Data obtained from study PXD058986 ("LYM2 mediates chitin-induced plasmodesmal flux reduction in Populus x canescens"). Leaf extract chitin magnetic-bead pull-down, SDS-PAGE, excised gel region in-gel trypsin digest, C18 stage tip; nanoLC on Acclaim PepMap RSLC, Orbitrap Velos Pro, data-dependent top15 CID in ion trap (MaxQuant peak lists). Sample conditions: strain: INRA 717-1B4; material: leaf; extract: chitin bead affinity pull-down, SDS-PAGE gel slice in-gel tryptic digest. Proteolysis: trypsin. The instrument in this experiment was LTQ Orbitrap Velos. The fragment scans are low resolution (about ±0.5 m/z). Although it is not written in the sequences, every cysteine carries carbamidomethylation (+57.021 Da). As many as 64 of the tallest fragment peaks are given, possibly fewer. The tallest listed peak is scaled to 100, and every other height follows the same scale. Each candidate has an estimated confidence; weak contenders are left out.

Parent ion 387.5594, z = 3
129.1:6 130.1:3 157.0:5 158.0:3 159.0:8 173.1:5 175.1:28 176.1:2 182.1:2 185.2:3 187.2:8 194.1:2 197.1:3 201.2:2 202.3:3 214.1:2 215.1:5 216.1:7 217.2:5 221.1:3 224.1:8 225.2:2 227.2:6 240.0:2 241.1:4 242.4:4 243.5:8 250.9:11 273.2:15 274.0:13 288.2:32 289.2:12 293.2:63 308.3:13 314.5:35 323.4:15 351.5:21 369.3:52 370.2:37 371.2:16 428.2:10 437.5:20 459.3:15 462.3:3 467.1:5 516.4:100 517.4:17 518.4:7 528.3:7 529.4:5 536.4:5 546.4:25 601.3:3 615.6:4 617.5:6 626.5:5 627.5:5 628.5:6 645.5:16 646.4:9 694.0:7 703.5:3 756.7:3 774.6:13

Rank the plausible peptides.
KTTGASVEVLR
Confidence: 0.99
Close rivals: none in contention

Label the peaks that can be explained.
y1 at 175.1; y2 at 288.2; y4 at 516.4; y5 at 615.6; y5^2 at 308.3; b5 at 459.3; b6 at 546.4; b7 at 645.5; b7^2 at 323.4; b8 at 774.6; b9^2 at 437.5; y3-18 at 369.3; b7-18 at 627.5; b7-18^2 at 314.5; b9-18^2 at 428.2; a2 at 202.3; y4+i at 517.4; b7+i at 646.4